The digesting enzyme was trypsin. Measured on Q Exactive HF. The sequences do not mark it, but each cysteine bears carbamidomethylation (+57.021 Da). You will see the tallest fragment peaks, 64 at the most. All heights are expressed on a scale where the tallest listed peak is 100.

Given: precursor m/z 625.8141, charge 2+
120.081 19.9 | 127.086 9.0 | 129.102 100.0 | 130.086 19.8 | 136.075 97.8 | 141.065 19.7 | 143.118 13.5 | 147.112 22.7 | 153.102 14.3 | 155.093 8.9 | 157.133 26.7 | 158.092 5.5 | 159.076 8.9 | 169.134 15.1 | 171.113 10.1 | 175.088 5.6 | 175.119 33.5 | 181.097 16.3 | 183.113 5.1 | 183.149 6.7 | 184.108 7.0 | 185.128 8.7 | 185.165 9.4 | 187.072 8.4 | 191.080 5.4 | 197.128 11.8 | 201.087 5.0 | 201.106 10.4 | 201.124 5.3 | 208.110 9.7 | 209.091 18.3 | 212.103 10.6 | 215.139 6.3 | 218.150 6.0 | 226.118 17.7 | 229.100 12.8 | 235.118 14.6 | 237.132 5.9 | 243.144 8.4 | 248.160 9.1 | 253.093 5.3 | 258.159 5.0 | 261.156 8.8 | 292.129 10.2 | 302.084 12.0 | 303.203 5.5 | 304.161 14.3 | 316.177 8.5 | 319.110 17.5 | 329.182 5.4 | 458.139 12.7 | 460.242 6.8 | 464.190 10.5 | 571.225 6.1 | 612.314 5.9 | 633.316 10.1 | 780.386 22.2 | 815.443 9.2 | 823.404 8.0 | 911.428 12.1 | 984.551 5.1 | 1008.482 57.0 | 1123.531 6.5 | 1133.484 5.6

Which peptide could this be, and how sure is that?
* KNPMFSLEER, confident, 99%

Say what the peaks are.
imm F 120.081, y1-NH3 158.092, y1 175.119, b2-NH3 226.118, b2 243.144, y2 304.161, y5 633.316, y6 780.386, y7 911.428, y8 1008.482

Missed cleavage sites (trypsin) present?
1 in total, after K1.

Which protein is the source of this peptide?
Phosphopantetheine adenylyltransferase (coaD, B4F0X7, Proteus mirabilis), residues 42 to 51.

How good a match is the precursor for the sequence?
The expected m/z is 625.8135, making the error +0.9 ppm.